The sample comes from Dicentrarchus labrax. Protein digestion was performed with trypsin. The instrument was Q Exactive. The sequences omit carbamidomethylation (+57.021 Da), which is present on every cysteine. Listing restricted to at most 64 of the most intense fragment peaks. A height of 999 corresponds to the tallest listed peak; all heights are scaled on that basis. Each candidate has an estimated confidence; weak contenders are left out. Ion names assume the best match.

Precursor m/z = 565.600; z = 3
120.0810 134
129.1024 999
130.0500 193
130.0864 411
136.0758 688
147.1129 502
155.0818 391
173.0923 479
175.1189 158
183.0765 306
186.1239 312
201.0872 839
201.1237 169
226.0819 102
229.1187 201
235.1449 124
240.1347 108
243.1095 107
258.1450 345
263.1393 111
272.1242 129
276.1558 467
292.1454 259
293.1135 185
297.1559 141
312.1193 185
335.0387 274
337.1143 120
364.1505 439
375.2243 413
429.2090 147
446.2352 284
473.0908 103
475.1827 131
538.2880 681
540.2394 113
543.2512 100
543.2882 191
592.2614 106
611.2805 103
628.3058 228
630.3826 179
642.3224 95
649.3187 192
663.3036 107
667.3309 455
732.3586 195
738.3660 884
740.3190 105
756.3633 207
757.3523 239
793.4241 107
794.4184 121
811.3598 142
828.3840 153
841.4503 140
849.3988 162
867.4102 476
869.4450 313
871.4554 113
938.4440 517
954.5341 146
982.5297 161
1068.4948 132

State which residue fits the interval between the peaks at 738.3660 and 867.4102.
Taking the difference yields 129.0442, in agreement with glutamate (E), residue mass 129.0426.

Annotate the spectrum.
y1	147.1129
y2	276.1558
y3	375.2243
y4	538.2880
y5	667.3309
y6	738.3660
y7	867.4102
y8	938.4440
b2	186.1239
b4	429.2090
b6	628.3058
b7	757.3523
b8	828.3840
y1-H2O	129.1024
y1-NH3	130.0864
y2-H2O	258.1450
y5-H2O	649.3187
y7-H2O	849.3988
b3-H2O	297.1559
b5-NH3	540.2394
b6-NH3	611.2805
b7-NH3	740.3190
b8-NH3	811.3598
internal-AE-CO	173.0923
internal-AE-H2O	183.0765
internal-AE	201.0872
internal-VE-CO	201.1237
internal-VE	229.1187
internal-YV-CO	235.1449
internal-NQ	243.1095
internal-YV	263.1393
internal-AEA	272.1242
internal-EY	293.1135
internal-AEY	364.1505
Y immonium	136.0758

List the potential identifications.
GKENQAEAEAEYVEK [high, 99%]
Likely co-fragmented peptide: REQEVNLLK, 2+, precursor 564.82. Ions: b4 543.2512, b5 642.3224, b6 756.3633, b7 869.4450, b8 982.5297